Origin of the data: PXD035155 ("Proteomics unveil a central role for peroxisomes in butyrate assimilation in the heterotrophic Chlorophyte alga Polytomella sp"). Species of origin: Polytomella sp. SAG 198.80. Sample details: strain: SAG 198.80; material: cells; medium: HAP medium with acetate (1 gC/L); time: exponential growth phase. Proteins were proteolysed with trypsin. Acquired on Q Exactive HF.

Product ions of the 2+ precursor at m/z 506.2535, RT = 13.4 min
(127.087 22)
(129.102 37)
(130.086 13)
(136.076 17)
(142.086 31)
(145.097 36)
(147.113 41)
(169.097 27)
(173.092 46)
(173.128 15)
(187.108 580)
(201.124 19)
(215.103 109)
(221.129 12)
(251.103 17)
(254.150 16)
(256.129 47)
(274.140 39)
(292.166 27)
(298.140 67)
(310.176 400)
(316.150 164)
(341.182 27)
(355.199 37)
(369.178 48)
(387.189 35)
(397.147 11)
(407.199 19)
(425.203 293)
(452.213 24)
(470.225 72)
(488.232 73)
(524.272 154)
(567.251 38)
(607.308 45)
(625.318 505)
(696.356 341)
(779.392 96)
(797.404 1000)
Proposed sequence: DVTATVDYK
Assignment confidence: 99%
Alternative assignments: nothing close
Intensity explained: 94%
Bond coverage: 7 of 8
From protein: Uncharacterized protein (PPAR00522_LOCUS17673, A0A7S0VB51)
Protein positions: 60-68
Peak annotations:
  147.113 y1
  310.176 y2
  425.203 y3
  524.272 y4
  625.318 y5
  696.356 y6
  797.404 y7
  215.103 b2
  316.150 b3
  387.189 b4
  488.232 b5
  129.102 y1-H2O
  130.086 y1-NH3
  292.166 y2-H2O
  607.308 y5-H2O
  779.392 y7-H2O
  298.140 b3-H2O
  369.178 b4-H2O
  470.225 b5-H2O
  187.108 a2
  145.097 int(TA-CO)
  173.092 int(TA)
  173.128 int(VT-CO)
  201.124 int(VT)
  256.129 int(TAT-H2O)
  274.140 int(TAT)
  136.076 Imm-Y